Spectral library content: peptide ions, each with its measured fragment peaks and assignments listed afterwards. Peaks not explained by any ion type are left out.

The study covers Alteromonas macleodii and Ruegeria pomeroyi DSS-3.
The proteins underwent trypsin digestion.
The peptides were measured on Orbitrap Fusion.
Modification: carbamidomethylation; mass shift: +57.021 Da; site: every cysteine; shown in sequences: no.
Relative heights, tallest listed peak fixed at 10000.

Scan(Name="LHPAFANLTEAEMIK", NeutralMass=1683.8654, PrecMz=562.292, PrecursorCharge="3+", msms=[(223.155,2221,"a_2"),(251.150,10000,"b_2"),(260.197,2265,"y_2"),(312.120,1194,"internal EAE-H2O"),(316.164,3298,"internal PAF"),(330.129,2336,"internal EAE"),(332.128,1923,"internal AEM"),(387.201,1944,"internal PAFA"),(391.237,2539,"y_3"),(419.241,1338,"b_4"),(431.178,1575,"internal TEAE"),(461.169,1321,"internal EAEM"),(501.243,4025,"internal PAFAN"),(566.306,2251,"b_5"),(591.317,3579,"y_5"),(614.331,1251,"internal PAFANL"),(637.344,3044,"b_6"),(720.356,5397,"y_6"),(751.385,5598,"b_7"),(821.406,7074,"y_7")])
Probability correct: 90%

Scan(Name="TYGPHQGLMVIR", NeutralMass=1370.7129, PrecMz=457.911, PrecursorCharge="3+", msms=[(155.081,326,"internal GP"),(158.092,431,"y_1-NH3"),(175.119,2791,"y_1"),(185.165,6978,"internal VI-CO"),(207.124,443,"internal PH-CO"),(213.159,3337,"internal VI"),(235.119,993,"internal PH"),(237.123,10000,"a_2"),(265.117,587,"b_2"),(266.124,949,"internal HQ"),(271.176,776,"y_2-NH3"),(288.202,3530,"y_2"),(292.140,1317,"internal GPH"),(299.170,270,"internal QGL"),(302.153,261,"internal GLM"),(387.270,1459,"y_3"),(420.195,510,"internal GPHQ"),(477.272,2505,"y_8^2"),(518.314,1609,"y_4"),(525.797,544,"y_9^2"),(545.798,381,"y_10-NH3^2"),(554.308,1323,"y_10^2"),(631.396,526,"y_5"),(635.839,803,"y_11^2"),(688.416,4426,"y_6"),(799.452,811,"y_7-NH3"),(816.475,4014,"y_7"),(953.534,1504,"y_8")])
Probability correct: 99%